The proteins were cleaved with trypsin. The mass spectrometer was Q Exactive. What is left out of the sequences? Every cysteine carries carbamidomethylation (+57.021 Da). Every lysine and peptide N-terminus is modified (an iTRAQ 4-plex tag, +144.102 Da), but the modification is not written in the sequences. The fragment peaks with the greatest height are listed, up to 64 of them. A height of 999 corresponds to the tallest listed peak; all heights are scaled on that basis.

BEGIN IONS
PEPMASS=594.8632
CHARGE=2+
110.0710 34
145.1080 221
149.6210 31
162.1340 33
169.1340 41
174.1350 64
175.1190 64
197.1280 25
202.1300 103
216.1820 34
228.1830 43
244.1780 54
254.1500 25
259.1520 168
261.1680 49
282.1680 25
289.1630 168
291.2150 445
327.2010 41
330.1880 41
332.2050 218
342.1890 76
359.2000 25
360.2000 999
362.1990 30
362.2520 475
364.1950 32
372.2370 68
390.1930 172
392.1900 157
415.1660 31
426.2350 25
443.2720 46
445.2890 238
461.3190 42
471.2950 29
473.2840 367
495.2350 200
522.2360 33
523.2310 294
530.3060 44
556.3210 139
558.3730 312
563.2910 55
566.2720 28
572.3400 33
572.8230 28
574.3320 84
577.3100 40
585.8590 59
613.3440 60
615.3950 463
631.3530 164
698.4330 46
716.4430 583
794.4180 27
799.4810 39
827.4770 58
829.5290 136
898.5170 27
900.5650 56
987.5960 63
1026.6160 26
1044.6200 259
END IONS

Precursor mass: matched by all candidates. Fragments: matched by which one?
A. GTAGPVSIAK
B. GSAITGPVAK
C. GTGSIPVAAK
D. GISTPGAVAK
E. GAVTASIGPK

B, sequence GSAITGPVAK. Matched b and y ions per candidate: 6 for A, 17 for B, 8 for C, 7 for D and 10 for E.

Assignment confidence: confident
Peaks accounted for: y(1) at 291.2150; y(2) at 362.2520; y(3) at 461.3190; y(4) at 558.3730; y(5) at 615.3950; y(6) at 716.4430; y(7) at 829.5290; y(8) at 900.5650; y(9) at 987.5960; b(1) at 202.1300; b(2) at 289.1630; b(3) at 360.2000; b(4) at 473.2840; b(5) at 574.3320; b(6) at 631.3530; b(8) at 827.4770; b(9) at 898.5170; y(6)-18 at 698.4330; b(3)-18 at 342.1890; b(5)-18 at 556.3210; b(6)-18 at 613.3440; a(1) at 174.1350; a(2) at 261.1680; a(3) at 332.2050; a(4) at 445.2890; a(8) at 799.4810; p-18^2 at 585.8590; internal PV-28 at 169.1340; internal PV at 197.1280; internal GPV at 254.1500; tag ion at 145.1080